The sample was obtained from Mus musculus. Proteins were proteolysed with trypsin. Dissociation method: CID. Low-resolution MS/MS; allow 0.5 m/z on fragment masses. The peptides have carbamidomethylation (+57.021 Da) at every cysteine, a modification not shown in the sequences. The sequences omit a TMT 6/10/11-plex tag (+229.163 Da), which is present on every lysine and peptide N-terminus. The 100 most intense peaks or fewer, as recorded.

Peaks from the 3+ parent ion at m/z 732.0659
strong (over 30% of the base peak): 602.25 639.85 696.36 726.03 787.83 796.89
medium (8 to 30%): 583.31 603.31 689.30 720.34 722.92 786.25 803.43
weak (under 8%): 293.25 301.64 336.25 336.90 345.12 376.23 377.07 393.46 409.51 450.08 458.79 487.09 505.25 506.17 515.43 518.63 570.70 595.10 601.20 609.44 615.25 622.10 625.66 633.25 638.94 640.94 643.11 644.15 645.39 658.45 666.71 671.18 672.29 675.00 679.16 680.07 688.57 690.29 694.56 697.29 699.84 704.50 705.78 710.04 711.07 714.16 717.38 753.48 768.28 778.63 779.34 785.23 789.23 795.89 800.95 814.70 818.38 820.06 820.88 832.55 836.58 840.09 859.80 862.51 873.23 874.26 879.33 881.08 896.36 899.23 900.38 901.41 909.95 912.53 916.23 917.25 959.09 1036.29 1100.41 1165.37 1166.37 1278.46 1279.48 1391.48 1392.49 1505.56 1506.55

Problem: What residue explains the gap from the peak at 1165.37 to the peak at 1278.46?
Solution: The gap equals 113.09 and corresponds to leucine or isoleucine (L/I), which has a residue mass of 113.08.

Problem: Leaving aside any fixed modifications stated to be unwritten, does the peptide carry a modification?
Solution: No, nothing to report.

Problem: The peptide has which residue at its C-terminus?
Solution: Lysine, symbol K.

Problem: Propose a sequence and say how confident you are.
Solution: FSVFYYEILNSPEK
How sure: 99%

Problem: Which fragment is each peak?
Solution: 301.64 y3(2+), 376.23 y1, 506.17 y7-18(2+), 583.31 b7(2+), 602.25 y3, 603.31 y3 M+1, 639.85 b8(2+), 671.18 y4-18, 672.29 y4-18 M+1, 689.30 y4, 690.29 y4 M+1, 696.36 b9(2+), 726.03 precursor-18(3+), 753.48 b10(2+), 785.23 y5-18, 786.25 y5-17, 787.83 b11-18(2+), 796.89 b11(2+), 803.43 y5, 873.23 b5, 874.26 b5 M+1, 1165.37 b7, 1166.37 b7 M+1, 1278.46 b8, 1279.48 b8 M+1, 1391.48 b9, 1392.49 b9 M+1, 1505.56 b10, 1506.55 b10 M+1

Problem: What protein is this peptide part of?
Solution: 14-3-3 protein beta/alpha (Ywhab, Q9CQV8), residues 176 to 189 (other genes whose proteins hold it: 1).

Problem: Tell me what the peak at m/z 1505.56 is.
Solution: The ion at m/z 1505.56 is b10, corresponding to the first 10 residues (FSVFYYEILN), charge 1+.

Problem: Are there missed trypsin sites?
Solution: There are none.

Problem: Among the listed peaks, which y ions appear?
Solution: y1, y3, y4 and y5.